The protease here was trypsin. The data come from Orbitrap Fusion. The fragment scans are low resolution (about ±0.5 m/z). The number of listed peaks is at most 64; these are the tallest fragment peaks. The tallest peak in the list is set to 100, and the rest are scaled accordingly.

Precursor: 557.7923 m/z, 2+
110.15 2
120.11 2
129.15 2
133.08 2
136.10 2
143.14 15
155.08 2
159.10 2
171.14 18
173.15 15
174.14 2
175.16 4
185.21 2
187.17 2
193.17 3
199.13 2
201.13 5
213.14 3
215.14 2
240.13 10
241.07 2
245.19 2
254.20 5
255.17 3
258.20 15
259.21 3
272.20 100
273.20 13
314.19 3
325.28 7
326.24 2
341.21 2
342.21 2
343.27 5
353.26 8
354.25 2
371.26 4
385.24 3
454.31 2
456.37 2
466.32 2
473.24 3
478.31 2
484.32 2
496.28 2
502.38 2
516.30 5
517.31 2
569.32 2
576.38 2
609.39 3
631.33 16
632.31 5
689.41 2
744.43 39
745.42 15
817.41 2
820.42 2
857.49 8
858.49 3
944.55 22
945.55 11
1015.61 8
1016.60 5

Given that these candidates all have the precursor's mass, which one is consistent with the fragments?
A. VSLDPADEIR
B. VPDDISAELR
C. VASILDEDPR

C (VASILDEDPR). Matching the b and y ions to the spectrum gives 3 for A, 2 for B and 13 for C.

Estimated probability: 0.99
Peak identities: a2 (143.14); b2 (171.14); y1 (175.16); b3-H2O (240.13); y2-H2O (254.20); b3 (258.20); y2 (272.20); a4 (343.27); b4-H2O (353.26); b4-H2O iso1 (354.25); b4 (371.26); b5-H2O (466.32); b5 (484.32); y4 (516.30); y4 iso1 (517.31); y5 (631.33); y5 iso1 (632.31); y6 (744.43); y6 iso1 (745.42); y7 (857.49); y7 iso1 (858.49); y8 (944.55); y8 iso1 (945.55); y9 (1015.61); y9 iso1 (1016.60)